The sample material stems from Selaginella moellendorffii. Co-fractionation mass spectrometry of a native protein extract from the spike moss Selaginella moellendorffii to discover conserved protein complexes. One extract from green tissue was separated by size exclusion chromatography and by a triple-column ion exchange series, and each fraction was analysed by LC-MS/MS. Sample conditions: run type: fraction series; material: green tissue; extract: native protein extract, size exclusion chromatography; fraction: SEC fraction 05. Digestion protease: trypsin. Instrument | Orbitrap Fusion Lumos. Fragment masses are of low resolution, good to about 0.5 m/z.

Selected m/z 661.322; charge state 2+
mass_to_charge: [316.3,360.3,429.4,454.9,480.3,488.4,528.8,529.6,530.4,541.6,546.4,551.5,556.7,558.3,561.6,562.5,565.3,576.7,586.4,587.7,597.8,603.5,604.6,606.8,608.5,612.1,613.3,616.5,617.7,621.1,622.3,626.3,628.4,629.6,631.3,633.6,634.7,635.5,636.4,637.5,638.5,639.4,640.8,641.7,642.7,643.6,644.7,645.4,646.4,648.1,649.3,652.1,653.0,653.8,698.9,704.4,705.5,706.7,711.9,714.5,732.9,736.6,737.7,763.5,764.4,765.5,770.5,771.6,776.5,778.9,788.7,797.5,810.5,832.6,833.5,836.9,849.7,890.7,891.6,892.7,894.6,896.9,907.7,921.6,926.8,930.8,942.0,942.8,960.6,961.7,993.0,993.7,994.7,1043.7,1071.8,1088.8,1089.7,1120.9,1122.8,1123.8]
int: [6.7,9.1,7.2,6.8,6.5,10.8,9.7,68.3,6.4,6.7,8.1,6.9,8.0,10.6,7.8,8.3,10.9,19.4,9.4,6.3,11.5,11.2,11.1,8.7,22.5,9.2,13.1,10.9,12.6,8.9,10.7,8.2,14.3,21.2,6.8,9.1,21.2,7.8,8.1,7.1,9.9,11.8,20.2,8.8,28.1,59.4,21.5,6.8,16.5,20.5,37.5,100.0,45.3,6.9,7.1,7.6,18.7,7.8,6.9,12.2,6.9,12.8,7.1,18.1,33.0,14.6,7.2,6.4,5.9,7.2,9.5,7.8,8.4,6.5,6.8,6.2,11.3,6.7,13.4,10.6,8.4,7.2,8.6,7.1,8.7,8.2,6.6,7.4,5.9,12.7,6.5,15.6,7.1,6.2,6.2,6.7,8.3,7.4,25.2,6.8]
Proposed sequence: AQEGSLQGAGEFK
Reliability: 95%
Runners-up: none close
Chemical formula: C56H88N16O21
Theoretical neutral mass: 1320.6310 Da
Cleavages seen: 7 of 12
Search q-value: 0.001
Protein match: non-specific serine/threonine protein kinase (SELMODRAFT_78967, D8QVE9)
Location: 43-55
Taxon: Selaginella moellendorffii
Peaks accounted for: p-H2O 2+ = 652.1 | y(11) = 1122.8 | y(6) = 608.5 | y(10) = 993.7 | y(7) = 736.6 | b(7) = 714.5 | y(8) = 849.7 | b(6) = 586.4 | y(10) M+1 = 994.7 | y(7) M+1 = 737.7 | y(5) = 551.5 | y(11) M+1 = 1123.8 | y(8)-NH3 = 832.6 | y(4) = 480.3